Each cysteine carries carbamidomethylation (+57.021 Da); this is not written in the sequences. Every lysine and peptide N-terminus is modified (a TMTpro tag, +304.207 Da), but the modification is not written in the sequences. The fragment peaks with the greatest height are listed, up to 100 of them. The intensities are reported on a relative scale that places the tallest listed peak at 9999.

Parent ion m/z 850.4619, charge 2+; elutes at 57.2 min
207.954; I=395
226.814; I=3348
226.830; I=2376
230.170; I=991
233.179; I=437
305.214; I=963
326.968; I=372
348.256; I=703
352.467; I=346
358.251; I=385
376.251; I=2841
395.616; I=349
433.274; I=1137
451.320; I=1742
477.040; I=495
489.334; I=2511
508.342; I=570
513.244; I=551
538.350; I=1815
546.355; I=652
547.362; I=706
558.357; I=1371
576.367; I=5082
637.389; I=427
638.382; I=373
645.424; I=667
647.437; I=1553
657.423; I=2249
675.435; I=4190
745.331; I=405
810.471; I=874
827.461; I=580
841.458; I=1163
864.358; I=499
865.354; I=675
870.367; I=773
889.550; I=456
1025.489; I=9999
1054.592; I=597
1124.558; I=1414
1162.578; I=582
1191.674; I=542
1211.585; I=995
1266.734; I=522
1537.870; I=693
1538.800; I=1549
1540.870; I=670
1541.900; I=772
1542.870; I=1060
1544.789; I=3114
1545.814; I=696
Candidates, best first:
1. ALSVPCS(+27.99)DSK (0.85)
2. something unlisted (0.15)
Modified residues: formylation on S7 | Elemental formula: C60[13C]14H124N14[15N]4O24S | Calculated mass: 1698.9108 Da | Intensity explained: 58% | Bond coverage: 6 of 9 | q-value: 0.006 | Residues the ladder does not order: P5-D8
Labelled peaks: 451.320 [y1+ +K], 538.350 [y2+ +S], 1025.489 [y6+], 513.244 [y6++], 1124.558 [y7+ +V], 1211.585 [y8+ +S], 376.251 [b1+ +A], 489.334 [b2+ +L], 576.367 [b3+ +S], 675.435 [b4+ +V], 1162.578 [b8+], 558.357 [b3-H2O+], 657.423 [b4-H2O+], 348.256 [a1+], 647.437 [a4+], 841.458 [parent-H2O++], 305.214 [intact tag]

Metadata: Digestion was done with trypsin. Instrument used: Orbitrap Fusion Lumos.